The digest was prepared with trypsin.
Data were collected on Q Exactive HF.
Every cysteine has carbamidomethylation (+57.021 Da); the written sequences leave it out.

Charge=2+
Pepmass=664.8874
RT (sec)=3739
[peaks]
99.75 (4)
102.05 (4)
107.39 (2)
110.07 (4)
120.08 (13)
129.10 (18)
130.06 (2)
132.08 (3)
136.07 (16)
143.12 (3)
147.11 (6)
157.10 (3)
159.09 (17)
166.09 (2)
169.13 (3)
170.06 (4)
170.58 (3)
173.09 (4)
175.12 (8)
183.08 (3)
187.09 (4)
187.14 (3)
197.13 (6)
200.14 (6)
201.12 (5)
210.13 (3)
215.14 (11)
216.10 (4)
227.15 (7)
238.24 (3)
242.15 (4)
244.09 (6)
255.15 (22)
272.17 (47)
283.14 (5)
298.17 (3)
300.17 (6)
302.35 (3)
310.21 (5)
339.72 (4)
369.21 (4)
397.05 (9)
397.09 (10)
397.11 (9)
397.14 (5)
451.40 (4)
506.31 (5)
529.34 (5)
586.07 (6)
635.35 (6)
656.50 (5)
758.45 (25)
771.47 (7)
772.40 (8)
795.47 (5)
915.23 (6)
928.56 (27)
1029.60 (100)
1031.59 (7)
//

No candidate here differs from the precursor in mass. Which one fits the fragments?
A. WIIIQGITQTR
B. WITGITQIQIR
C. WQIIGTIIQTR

WITGITQIQIR, labeled B. Match counts for b and y ions: 3 for A, 6 for B and 1 for C.

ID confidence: 99%
Marked peaks: y1 = 175.12 | y4 = 529.34 | y6 = 758.45 | y8 = 928.56 | y9 = 1029.60 | b2 = 300.17 | a2 = 272.17 | internal IT-CO = 187.14 | internal IT-H2O = 197.13 | internal IT = 215.14 | internal QI = 242.15 | W immonium = 159.09